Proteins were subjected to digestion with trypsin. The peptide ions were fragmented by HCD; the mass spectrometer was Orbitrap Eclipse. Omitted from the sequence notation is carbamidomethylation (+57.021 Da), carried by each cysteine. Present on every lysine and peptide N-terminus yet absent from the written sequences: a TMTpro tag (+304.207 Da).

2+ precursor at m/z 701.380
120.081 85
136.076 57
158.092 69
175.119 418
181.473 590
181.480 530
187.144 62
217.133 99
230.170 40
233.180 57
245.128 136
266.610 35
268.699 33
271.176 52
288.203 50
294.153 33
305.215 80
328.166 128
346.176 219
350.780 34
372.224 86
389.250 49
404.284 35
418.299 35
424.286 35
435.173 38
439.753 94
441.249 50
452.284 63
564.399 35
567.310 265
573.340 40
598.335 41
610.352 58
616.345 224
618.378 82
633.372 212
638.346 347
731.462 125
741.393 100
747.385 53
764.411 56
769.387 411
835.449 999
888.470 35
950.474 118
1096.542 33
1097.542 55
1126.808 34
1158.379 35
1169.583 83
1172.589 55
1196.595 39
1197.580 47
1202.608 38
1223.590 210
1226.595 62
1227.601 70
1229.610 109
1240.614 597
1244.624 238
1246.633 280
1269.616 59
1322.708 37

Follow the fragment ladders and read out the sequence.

Precursor (2+) at m/z 701.380: neutral mass 1400.745 Da.

y series, read from the C-terminus, beginning at water plus a proton (19.018):
y1 175.119: +156.101 = R
y2 288.203: +113.084 = L/I
y3 389.250: +101.047 = T
y5 633.372: +244.122 = possibly F + P, or L/I + M
y6 764.411: +131.039 = M
y7 835.449: +71.038 = A
y8 950.474: +115.025 = D
Between the last y ion and the whole peptide (MH+): 451.28 = F with the terminal +304.21

b ladder, starting at 1.007 for a proton, read from the N-terminus:
b1 452.284: +451.277 = F with the terminal +304.21
b2 567.310: +115.026 = D
b3 638.346: +71.036 = A
b4 769.387: +131.041 = M

Reading, N- to C-terminus: FDAM[244.122 Da]TLR (unresolved stretches are given as masses). Each L may be isoleucine.

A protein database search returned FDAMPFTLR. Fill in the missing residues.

- PF: calculated 244.121, observed 244.122
The peptide's calculated mass is 1400.745 Da.

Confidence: very high, 99%
Annotation:
- imm(F), 120.081
- y1-NH3, 158.092
- y1, 175.119
- internal PF-CO, 217.133
- internal PF, 245.128
- y2-NH3, 271.176
- y2, 288.203
- cleaved tag, 305.215
- internal PFT-H2O, 328.166
- internal PFT, 346.176
- y3-NH3, 372.224
- y3, 389.250
- a1, 424.286
- b1, 452.284
- b2, 567.310
- a3, 610.352
- y5-NH3, 616.345
- y5, 633.372
- b3, 638.346
- a4, 741.393
- y6-NH3, 747.385
- y6, 764.411
- b4, 769.387
- y7, 835.449
- y8, 950.474
- b7-H2O, 1096.542